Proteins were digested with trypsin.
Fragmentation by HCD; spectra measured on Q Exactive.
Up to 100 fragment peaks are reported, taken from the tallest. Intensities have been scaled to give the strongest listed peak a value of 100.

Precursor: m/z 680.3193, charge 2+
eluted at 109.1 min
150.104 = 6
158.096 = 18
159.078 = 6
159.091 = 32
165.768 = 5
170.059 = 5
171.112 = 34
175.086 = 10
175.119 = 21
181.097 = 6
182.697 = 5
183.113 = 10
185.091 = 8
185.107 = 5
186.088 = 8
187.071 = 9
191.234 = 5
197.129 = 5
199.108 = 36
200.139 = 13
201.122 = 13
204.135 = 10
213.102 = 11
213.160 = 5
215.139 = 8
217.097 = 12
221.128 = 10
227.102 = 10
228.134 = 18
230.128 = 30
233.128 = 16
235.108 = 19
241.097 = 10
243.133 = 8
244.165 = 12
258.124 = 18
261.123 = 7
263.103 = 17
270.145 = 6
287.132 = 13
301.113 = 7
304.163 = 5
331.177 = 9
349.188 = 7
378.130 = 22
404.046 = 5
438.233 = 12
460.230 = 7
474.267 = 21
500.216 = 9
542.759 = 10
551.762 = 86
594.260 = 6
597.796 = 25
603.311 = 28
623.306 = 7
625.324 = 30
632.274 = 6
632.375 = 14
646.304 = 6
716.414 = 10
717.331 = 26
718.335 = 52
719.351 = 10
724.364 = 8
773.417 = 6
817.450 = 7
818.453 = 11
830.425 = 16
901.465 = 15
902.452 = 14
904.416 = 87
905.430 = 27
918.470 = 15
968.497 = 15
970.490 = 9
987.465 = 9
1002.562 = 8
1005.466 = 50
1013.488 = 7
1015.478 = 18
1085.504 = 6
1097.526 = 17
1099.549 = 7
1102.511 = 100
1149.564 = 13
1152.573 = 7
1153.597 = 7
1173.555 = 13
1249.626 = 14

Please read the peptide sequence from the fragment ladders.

The precursor's neutral mass is 1358.624 Da, given m/z 680.3193 and charge 2+.

y ladder, starting at 19.018 for water plus a proton, read from the C-terminus:
y1 175.119: +156.101 = R
y2 304.163: +129.044 = E
y4 474.267: +170.104 = perhaps A + V, or G + L/I (order unknown)
y5 603.311: +129.044 = E
y6 718.335: +115.024 = D
y7 904.416: +186.081 = W
y8 1005.466: +101.050 = T
y9 1102.511: +97.045 = P
y10 1173.555: +71.044 = A
MH+ exceeds the last y ion by 186.08, corresponding to W

Result: WAPTWDE[170.104]ER, incomplete where a mass is shown.

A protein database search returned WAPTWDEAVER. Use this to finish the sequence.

AV weighs 170.106, for the gap of 170.104.
Whole peptide: calculated 1358.626 Da, measured 1358.624.

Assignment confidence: 0.99
Fragment matches:
175.119  y1
304.163  y2
474.267  y4
603.311  y5
718.335  y6
904.416  y7
1005.466  y8
1102.511  y9
551.762  y9++
1173.555  y10
258.124  b2
287.132  y2-NH3
542.759  y9-H2O++
230.128  a2
171.112  int AV
181.097  int PT-H2O
199.108  int PT
270.145  int APT
500.216  int PTWD
159.091  immonium W